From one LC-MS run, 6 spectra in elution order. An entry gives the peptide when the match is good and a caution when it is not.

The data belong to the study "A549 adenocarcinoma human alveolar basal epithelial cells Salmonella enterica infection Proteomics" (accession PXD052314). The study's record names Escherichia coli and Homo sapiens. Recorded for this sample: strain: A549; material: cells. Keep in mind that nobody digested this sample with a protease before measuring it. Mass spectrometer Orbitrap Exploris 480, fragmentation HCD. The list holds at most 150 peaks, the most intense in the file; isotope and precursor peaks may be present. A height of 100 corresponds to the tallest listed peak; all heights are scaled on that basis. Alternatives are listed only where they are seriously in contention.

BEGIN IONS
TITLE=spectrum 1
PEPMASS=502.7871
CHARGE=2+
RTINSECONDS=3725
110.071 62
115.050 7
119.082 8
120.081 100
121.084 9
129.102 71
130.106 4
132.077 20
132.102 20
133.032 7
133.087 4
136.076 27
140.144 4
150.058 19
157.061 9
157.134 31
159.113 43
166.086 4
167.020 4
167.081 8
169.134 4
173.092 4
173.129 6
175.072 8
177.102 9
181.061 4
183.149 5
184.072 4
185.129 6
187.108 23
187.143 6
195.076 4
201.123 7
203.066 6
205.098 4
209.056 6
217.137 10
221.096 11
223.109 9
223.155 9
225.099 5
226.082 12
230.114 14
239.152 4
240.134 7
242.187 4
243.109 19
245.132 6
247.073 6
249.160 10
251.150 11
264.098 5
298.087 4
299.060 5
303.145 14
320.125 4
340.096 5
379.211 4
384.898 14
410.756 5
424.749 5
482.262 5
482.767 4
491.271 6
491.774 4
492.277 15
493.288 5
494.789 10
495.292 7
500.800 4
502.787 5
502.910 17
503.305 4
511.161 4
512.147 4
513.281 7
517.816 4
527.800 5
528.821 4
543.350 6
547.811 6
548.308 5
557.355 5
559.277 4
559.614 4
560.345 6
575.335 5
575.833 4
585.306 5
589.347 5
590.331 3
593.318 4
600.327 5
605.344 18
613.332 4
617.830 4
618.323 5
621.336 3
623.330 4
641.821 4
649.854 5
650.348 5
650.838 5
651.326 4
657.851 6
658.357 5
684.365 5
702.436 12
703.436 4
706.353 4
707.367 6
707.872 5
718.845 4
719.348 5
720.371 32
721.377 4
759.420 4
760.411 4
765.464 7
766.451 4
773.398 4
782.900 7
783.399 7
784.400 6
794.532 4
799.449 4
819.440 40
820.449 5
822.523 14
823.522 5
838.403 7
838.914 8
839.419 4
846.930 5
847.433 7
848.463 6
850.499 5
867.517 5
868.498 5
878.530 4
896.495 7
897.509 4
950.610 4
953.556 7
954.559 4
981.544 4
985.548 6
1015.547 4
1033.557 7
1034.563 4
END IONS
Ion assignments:
mz,ion
166.086,y1
303.145,y2
513.281,y4
867.517,y7
251.150,b2
379.211,b3
589.347,b5
702.436,b6
223.155,a2
502.787,precursor(2+)
110.071,H immonium
120.081,F immonium
121.084,F immonium 13C
703.436,b6 13C
Possible identities:
- HLQIPIHF (prob. 0.70)

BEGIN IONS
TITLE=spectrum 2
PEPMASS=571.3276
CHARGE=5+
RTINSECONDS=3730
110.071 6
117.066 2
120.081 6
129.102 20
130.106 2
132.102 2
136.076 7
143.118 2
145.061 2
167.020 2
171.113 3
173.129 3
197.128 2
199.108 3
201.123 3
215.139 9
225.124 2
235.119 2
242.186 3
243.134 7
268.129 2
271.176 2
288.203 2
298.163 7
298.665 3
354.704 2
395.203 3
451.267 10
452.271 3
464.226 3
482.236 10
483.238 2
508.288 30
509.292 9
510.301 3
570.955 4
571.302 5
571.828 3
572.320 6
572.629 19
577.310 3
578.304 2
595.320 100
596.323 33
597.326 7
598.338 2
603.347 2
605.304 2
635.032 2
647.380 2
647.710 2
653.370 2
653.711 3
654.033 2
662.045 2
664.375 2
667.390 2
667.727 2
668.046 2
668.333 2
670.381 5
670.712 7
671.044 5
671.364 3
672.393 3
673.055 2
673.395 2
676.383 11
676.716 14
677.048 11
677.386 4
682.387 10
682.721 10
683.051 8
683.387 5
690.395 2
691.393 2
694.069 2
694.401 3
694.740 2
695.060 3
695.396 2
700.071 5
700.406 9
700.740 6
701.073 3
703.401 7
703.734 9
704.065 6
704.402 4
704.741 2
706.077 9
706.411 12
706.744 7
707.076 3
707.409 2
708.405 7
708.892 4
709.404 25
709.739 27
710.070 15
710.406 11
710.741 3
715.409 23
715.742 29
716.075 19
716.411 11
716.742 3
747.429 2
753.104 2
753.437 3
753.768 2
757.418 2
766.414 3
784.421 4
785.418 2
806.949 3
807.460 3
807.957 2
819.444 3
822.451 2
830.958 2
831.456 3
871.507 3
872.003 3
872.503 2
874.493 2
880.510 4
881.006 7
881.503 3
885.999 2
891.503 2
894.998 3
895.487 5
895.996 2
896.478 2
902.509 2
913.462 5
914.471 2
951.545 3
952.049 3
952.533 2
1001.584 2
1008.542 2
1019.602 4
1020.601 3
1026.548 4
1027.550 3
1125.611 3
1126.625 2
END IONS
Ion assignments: no ion series assigned
Possible identities: no peptide assigned

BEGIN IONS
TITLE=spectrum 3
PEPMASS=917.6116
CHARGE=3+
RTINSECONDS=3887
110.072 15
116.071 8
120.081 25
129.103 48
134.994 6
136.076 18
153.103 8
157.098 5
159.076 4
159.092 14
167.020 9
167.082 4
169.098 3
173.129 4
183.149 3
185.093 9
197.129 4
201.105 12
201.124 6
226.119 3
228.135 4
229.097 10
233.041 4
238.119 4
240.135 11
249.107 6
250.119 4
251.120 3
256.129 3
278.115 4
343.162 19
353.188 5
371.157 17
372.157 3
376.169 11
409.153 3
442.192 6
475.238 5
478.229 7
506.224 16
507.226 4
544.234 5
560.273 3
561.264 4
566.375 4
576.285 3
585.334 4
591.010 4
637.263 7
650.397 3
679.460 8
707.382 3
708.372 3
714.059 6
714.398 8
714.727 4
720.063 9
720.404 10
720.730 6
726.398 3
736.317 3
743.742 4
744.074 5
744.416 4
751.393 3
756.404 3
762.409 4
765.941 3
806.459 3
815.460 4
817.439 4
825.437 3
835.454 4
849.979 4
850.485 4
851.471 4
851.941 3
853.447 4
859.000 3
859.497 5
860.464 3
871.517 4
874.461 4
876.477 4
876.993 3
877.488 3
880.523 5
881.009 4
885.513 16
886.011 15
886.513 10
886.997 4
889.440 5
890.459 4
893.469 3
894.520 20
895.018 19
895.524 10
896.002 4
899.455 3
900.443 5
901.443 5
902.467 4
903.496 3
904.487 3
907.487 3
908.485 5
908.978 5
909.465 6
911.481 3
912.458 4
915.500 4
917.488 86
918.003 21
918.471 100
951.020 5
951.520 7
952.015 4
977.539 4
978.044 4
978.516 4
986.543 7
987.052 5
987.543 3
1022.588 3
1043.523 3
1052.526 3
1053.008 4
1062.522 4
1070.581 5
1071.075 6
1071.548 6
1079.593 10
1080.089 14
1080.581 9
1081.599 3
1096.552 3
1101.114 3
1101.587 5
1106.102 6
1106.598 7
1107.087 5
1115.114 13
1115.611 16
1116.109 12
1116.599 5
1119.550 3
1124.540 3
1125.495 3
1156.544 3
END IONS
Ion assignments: no ion series assigned
Possible identities: no peptide assigned

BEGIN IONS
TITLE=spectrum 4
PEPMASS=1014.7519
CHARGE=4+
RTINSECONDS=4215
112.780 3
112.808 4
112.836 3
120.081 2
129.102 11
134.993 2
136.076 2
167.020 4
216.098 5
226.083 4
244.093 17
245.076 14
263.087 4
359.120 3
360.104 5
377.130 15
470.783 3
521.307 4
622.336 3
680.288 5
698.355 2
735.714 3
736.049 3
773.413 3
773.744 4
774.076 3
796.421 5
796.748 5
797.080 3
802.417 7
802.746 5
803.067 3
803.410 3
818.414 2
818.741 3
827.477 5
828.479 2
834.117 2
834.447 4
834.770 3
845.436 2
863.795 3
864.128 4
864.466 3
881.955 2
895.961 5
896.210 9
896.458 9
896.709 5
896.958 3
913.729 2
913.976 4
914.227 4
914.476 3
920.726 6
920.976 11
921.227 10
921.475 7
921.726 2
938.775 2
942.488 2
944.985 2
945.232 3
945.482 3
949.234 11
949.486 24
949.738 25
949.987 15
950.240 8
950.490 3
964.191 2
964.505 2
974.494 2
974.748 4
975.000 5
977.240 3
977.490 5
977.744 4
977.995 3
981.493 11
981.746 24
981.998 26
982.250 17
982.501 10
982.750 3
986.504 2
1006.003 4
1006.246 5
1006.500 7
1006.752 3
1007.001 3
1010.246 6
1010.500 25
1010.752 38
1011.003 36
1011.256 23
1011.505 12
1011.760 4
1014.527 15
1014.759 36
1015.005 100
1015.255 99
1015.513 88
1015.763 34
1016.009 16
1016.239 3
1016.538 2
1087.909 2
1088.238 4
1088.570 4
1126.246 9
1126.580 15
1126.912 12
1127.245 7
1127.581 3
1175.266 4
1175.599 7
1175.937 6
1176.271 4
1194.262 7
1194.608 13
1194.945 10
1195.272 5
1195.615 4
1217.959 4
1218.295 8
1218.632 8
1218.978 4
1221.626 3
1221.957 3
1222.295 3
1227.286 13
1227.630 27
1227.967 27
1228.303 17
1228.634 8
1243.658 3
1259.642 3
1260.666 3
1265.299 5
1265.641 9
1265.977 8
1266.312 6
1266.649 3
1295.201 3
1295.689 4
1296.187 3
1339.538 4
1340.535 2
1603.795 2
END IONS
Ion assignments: no ion series assigned
Possible identities: no reliable match

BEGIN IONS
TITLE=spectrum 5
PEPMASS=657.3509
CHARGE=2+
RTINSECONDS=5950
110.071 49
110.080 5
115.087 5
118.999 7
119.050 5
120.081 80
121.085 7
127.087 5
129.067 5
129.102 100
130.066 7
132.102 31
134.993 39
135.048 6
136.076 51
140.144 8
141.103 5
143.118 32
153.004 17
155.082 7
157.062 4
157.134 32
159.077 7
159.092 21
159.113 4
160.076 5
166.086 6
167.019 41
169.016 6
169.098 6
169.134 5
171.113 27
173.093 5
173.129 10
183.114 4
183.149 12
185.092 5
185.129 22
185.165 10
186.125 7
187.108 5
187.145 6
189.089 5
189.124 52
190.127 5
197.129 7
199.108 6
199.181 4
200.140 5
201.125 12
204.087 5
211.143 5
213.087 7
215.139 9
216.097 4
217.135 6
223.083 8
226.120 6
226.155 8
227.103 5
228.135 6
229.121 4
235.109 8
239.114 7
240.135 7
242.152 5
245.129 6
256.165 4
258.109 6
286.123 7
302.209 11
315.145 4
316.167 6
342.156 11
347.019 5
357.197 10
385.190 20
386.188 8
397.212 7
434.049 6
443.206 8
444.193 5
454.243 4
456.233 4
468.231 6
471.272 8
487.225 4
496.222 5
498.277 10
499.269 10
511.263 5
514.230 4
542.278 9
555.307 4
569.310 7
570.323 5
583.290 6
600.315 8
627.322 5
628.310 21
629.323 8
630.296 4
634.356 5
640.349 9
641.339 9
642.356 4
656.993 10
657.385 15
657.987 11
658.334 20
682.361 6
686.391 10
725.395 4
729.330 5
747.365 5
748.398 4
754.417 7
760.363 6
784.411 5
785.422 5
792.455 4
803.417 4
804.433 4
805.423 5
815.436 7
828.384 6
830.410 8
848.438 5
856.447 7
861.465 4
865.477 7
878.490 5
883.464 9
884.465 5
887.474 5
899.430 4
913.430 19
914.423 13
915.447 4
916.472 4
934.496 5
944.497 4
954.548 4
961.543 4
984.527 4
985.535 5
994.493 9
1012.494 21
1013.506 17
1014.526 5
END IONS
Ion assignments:
mz,ion
132.102,y1
189.124,y2
302.209,y3
686.391,y7
815.436,y8
185.129,b2
256.165,b3
499.269,b5
628.310,b6
913.430,b9
1012.494,b10
171.113,y2-H2O
994.493,b10-H2O
157.134,a2
471.272,a5
600.315,a6
242.152,int LAG
286.123,int PMG
315.145,int AGW
385.190,int PMGV
498.277,int PMGVI
159.092,W immonium
190.127,y2 13C
1013.506,b10 13C
Possible identities:
- ALAGWEPMGVIGL (prob. 0.98)
Explained intensity: 25%

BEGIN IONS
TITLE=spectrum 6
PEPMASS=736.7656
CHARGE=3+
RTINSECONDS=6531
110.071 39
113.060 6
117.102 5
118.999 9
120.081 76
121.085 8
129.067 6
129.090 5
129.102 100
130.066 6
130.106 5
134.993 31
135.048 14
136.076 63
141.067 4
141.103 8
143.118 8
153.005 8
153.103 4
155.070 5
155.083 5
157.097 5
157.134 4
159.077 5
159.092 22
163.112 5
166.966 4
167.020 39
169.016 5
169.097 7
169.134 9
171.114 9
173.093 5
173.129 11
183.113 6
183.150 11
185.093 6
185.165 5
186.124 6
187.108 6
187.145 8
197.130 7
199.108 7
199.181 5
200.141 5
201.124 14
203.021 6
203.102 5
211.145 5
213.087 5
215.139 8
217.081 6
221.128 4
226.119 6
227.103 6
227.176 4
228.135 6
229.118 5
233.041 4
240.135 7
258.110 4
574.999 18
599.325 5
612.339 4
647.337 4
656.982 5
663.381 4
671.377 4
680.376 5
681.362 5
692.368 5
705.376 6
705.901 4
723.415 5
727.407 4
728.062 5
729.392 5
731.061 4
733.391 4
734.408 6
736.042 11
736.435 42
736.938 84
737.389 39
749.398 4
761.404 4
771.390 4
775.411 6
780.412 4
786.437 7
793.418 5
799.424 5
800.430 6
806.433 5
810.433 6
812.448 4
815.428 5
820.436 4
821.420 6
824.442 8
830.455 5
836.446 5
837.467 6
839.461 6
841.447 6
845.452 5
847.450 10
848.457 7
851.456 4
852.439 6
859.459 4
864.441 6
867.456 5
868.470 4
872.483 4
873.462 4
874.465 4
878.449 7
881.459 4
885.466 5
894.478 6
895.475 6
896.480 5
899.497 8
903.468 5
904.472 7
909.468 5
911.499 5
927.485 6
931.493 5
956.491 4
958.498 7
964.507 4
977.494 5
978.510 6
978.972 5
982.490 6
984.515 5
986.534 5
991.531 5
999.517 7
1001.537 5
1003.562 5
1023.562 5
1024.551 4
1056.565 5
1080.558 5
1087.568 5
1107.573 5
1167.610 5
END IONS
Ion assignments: no ion series assigned
Possible identities: no reliable match